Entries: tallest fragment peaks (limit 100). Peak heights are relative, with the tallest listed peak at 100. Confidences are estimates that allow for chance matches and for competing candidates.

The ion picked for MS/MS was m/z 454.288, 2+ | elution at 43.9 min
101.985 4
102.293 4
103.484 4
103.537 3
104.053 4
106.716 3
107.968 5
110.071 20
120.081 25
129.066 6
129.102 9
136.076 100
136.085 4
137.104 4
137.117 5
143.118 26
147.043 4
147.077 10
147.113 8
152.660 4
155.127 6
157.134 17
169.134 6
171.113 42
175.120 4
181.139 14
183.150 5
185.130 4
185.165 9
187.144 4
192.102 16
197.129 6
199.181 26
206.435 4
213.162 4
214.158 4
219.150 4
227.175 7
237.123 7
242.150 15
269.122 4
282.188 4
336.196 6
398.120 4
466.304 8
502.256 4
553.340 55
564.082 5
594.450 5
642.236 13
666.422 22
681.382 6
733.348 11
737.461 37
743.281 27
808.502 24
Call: VAAISLATR(+6), 99%
Modified residues: a heavy SILAC label on R9 | Formula: C33[13C]6H72N12O12 | Calculated mass: 906.5594 Da | Explained intensity: 37% | Bond coverage: 7 of 8 | Species: Homo sapiens | Precursor neutral mass: 906.561 Da | Order taken from the database: L6-A7
What each peak is: {"143.118": "a2", "171.113": "b2", "181.139": "y1", "214.158": "a3", "242.150": "b3", "282.188": "y2", "336.196": "y3-NH3", "466.304": "y4", "553.340": "y5", "666.422": "y6", "737.461": "y7", "808.502": "y8"}

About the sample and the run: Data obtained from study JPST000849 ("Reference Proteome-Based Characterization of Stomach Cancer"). The sample was prepared from Homo sapiens. Experimental condition: strain: SNU-1; material: cells; health: stomach cancer; fraction: fraction 7. Protease for the digest: trypsin. Tandem mass spectra were obtained on Q Exactive by means of HCD fragmentation.